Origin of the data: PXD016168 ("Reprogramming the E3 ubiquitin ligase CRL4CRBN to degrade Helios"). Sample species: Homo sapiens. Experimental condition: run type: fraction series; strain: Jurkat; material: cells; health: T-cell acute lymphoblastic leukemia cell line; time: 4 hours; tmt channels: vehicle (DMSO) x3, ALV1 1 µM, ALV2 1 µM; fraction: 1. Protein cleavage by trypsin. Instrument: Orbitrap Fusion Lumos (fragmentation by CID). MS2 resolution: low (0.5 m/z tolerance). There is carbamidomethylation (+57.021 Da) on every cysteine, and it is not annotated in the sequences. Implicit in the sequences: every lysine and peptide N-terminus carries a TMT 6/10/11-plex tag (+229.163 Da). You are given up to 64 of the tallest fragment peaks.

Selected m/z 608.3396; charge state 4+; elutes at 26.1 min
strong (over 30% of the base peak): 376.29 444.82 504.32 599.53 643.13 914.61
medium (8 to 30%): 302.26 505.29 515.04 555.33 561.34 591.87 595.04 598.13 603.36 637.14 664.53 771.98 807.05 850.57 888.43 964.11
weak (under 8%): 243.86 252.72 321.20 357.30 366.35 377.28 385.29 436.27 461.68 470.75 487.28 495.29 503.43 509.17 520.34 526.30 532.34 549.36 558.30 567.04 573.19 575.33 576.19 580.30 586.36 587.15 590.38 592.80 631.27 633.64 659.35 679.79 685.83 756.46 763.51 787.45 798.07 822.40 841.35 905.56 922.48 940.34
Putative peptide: QSLTQTPGREPSTSQVQK, 99%
Modified residues: only the fixed ones; Chemical formula: C97[13C]8H178N28[15N]2O35; Error: +0.5 ppm; Share of listed intensity explained: 57%; Bond coverage: 12 of 17; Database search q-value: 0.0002; Protein: Rho GTPase-activating protein 19 (ARHGAP19, Q14CB8); Species: Homo sapiens; Order not shown by the fragments: Q1-L3, P7-R9, P11-S12
Identified fragments: 504.32 is y2; 914.61 is b15^2; 376.29 is y1; 444.82 is b6^2; 599.53 is b9^2; 771.98 is y12^2; 850.57 is b14^2; 964.11 is b16^2; 807.05 is b13^2; 603.36 is y3; 888.43 is b6; 505.29 is y2 isotope; 515.04 is y12^3; 664.53 is b10^2; 302.26 is y3^2; 558.30 is b3; 756.46 is b12^2; 487.28 is y2-NH3; 787.45 is b5; 586.36 is y3-NH3; 659.35 is b4; 822.40 is y13^2; 377.28 is y1 isotope